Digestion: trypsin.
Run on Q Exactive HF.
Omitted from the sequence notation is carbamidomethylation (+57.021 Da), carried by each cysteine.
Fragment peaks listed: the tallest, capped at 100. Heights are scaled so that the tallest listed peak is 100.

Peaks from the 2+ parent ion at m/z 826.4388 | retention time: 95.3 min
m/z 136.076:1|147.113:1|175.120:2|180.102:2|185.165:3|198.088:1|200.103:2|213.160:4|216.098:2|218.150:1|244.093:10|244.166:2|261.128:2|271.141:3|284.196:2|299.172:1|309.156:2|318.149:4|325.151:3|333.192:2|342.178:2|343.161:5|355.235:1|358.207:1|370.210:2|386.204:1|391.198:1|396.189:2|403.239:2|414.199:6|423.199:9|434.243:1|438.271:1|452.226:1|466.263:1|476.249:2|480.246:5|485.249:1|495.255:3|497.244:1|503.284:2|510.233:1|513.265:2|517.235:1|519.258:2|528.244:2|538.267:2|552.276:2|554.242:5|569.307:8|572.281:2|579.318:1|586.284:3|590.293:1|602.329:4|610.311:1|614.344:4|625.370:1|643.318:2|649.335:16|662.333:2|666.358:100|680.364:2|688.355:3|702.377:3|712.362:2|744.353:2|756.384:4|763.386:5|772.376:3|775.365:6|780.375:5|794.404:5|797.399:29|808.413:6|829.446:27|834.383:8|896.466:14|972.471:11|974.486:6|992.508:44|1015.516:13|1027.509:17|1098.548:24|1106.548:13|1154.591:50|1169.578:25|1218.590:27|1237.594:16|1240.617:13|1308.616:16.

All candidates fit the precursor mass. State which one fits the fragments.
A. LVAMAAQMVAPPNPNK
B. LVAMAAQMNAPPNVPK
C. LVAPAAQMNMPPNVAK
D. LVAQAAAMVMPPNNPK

D

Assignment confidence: 99%
Ions assigned: 147.11 (y1) | 244.17 (y2) | 358.21 (y3) | 569.31 (y5) | 666.36 (y6) | 797.40 (y7) | 896.47 (y8) | 1027.51 (y9) | 1098.55 (y10) | 1169.58 (y11) | 1240.62 (y12) | 213.16 (b2) | 284.20 (b3) | 625.37 (b7) | 552.28 (y5-17) | 649.34 (y6-17) | 780.38 (y7-17) | 466.26 (b5-17) | 185.17 (a2) | 200.10 (internal AQ) | 271.14 (internal AQA) | 299.17 (internal VAQ) | 309.16 (internal PPN) | 342.18 (internal AQAA) | 370.21 (internal VAQA) | 423.20 (internal PPNN)